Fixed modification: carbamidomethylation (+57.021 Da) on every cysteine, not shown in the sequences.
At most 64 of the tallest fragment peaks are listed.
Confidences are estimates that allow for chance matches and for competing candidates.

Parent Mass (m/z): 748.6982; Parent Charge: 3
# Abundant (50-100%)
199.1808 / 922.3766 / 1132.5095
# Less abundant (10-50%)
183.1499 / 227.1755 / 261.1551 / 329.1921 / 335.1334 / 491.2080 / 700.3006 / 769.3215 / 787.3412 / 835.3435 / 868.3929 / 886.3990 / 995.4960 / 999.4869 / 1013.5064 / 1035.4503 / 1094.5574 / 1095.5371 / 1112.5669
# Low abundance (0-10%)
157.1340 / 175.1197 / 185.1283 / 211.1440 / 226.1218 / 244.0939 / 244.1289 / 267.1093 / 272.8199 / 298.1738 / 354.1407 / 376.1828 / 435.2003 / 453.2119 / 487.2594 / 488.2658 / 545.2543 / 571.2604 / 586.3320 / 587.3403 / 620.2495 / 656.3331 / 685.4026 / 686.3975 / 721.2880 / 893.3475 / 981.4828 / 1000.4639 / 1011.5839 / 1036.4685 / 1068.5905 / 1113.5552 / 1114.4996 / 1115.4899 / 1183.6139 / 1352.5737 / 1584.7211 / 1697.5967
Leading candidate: IIGNYVHESVPISNTEDDNK, almost certain, 99%
Modifications: none; Chemical formula: C96H150N26O36; Calculated monoisotopic mass: 2243.0706 Da; Precursor error: +1.0 ppm; Bonds covered: 12 of 19; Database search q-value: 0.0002; From protein: serine--tRNA ligase (BJF96_g4712, A0A2J8DV40); Taxon: Verticillium dahliae; Observed mass: 2243.073 Da
Assigned peaks: internal PI-CO (183.1499), a_2 (199.1808), internal PI (211.1440), b_2 (227.1755), y_2-NH3 (244.1289), y_2 (261.1551), internal HE (267.1093), internal PIS (298.1738), internal GNY (335.1334), internal HES (354.1407), y_3 (376.1828), internal VHES (453.2119), y_4 (491.2080), y_5 (620.2495), y_6 (721.2880), y_7 (835.3435), y_8 (922.3766), b_9-H2O (995.4960), y_18-H2O++ (1000.4639), b_9 (1013.5064), y_9 (1035.4503), b_10-H2O (1094.5574), b_10-NH3 (1095.5371), b_10 (1112.5669), y_10-H2O (1114.4996), y_10-NH3 (1115.4899), y_10 (1132.5095), y_14 (1584.7211)

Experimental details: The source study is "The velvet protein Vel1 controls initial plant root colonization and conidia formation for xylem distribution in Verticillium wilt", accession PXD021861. Species: Verticillium dahliae JR2. The peptides come from proteins digested with trypsin. Instrument for these spectra: Q Exactive HF. The software merged each recognised isotope cluster into one peak at charge 1.